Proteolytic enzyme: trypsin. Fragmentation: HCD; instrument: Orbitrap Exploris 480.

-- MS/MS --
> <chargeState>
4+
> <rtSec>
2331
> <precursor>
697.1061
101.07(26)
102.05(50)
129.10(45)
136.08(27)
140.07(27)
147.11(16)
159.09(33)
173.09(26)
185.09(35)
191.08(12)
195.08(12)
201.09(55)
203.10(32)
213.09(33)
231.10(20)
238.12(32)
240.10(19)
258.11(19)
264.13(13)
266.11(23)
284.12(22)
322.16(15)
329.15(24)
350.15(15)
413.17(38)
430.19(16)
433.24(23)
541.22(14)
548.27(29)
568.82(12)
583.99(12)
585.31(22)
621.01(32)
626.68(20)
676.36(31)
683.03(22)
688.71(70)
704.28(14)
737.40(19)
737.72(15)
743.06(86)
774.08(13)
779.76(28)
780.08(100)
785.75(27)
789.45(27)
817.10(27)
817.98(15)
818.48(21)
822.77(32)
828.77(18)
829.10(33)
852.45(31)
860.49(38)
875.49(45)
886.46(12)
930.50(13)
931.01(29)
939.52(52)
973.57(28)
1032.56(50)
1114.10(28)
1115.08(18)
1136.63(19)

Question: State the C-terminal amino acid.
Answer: K, that is, lysine.

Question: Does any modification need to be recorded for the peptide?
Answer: No, there is none to report.

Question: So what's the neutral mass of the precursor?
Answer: 2784.395 Da, calculated as (m/z − 1.00728) × 4.

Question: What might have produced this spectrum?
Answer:
  ETAEQYWQDLEKKYLALKDGTQK (99%)

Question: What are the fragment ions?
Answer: 101.07 -> Q immonium, 102.05 -> a1+, 129.10 -> y1-H2O+, 136.08 -> Y immonium, 147.11 -> y1+, 159.09 -> W immonium, 173.09 -> int. TA, 201.09 -> int. AE, 203.10 -> a2+, 213.09 -> b2-H2O+, 231.10 -> b2+, 240.10 -> int. EQ-H2O, 258.11 -> int. EQ, 284.12 -> b3-H2O+, 322.16 -> int. YW-CO, 329.15 -> int. AEQ, 350.15 -> int. YW, 413.17 -> b4-H2O+, 433.24 -> y4+, 541.22 -> b5-H2O+, 548.27 -> y5+, 568.82 -> y10++, 583.99 -> y15+++, 626.68 -> y16+++, 676.36 -> y6+, 688.71 -> y17+++, 704.28 -> b6-H2O+, 743.06 -> y18+++, 785.75 -> y19+++, 789.45 -> y7+, 817.98 -> y14++, 818.48 -> y14++ 13C, 828.77 -> y20+++, 829.10 -> y20+++ 13C, 852.45 -> y21+++, 860.49 -> y8+, 875.49 -> y15++, 930.50 -> y16-H2O++, 931.01 -> y16-NH3++, 939.52 -> y16++, 973.57 -> y9+, 1032.56 -> y17++, 1114.10 -> y18++, 1136.63 -> y10+

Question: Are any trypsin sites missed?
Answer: Yes, 3; the enzyme did not cut after K12, K13 and K18.

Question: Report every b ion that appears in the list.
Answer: b2.

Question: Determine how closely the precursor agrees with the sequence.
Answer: Calculation gives m/z 697.1065, hence an error of -0.6 ppm.